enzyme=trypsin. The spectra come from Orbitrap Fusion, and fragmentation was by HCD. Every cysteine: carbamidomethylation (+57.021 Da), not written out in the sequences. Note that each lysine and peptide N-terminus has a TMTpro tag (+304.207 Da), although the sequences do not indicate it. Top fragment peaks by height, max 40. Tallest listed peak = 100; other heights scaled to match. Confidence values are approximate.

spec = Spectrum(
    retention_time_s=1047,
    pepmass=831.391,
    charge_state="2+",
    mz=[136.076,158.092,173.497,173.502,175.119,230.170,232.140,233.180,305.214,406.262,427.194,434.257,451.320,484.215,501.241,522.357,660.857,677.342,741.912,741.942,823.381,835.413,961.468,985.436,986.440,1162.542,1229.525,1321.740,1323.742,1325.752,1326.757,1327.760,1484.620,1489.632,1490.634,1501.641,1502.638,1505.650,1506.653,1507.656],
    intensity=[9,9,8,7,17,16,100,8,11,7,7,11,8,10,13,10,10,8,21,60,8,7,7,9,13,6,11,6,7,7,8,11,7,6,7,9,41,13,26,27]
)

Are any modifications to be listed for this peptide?
No modification to report.

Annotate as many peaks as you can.
- imm Y, 136.076
- y1-17, 158.092
- y1, 175.119
- y2, 232.140
- cleaved tag, 305.214
- a1, 406.262
- y4-17, 427.194
- b1, 434.257
- y5-17, 484.215
- y5, 501.241
- b3, 677.342
- b5, 835.413
- y9, 985.436

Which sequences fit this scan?
ENEGTYYGPDGR [confident, 99%]

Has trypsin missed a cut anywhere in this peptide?
None present.

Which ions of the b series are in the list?
b1, b3 and b5.

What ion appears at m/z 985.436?
The peak at m/z 985.436 belongs to y9, i.e. the last 9 residues (GTYYGPDGR), charge 1+.